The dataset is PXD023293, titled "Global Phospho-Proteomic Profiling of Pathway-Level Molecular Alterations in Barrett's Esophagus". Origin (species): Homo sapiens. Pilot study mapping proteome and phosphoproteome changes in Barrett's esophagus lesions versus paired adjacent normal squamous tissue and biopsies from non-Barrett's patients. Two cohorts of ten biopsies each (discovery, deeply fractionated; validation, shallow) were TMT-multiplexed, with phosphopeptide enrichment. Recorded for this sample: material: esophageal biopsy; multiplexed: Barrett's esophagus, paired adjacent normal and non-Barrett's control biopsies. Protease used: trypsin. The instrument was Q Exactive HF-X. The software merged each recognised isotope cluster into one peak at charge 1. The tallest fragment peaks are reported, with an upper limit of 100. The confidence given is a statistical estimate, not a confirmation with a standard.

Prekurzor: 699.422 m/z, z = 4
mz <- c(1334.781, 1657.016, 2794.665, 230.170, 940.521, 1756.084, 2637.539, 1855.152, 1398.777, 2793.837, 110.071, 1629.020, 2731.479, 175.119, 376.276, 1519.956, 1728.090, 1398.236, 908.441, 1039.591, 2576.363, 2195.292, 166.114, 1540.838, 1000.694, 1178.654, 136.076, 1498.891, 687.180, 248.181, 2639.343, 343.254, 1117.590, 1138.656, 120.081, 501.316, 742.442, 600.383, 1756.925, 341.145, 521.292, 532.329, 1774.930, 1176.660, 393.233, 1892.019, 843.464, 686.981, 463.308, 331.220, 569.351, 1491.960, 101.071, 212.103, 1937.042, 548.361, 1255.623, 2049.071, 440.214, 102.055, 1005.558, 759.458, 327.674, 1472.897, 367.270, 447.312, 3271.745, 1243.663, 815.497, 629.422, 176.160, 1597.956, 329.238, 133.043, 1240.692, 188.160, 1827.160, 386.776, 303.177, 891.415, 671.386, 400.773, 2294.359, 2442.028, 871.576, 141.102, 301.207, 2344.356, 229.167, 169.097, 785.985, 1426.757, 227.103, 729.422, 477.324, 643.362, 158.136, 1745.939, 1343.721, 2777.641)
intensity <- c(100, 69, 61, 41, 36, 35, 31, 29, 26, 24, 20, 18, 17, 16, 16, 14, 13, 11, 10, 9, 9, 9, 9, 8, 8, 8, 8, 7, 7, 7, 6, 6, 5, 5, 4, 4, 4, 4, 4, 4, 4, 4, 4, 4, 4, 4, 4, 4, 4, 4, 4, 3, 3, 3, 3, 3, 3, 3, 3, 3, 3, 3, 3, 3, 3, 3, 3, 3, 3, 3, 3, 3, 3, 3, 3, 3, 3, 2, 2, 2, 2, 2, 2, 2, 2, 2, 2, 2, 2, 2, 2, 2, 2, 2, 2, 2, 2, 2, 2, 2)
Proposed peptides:
* (tmt)-K(tmt)GGVASGFK(tmt)HVVPNEVVVQR (confidence 0.99)
Explained intensity: 48% | Bond coverage: 12 of 19 | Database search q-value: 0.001 | Precursor neutral mass: 2793.659 Da | Order not shown by the fragments: K1-V4, S6-K9
Explained peaks: 101.071 -> Imm-Q, 102.055 -> Imm-E, 110.071 -> Imm-H, 120.081 -> Imm-F, 175.119 -> y1, 230.170 -> intact tag, 303.177 -> y2, 341.145 -> int PNE, 400.773 -> b4++, 440.214 -> int VPNE, 501.316 -> y4, 600.383 -> y5, 729.422 -> y6, 843.464 -> y7, 871.576 -> b5, 940.521 -> y8, 1039.591 -> y9, 1138.656 -> y10, 1491.960 -> a9, 1519.956 -> b9, 1629.020 -> a10, 1657.016 -> b10, 1728.090 -> a11, 1756.084 -> b11, 1827.160 -> a12, 1855.152 -> b12, 2195.292 -> b15, 2294.359 -> b16, 2794.665 -> parent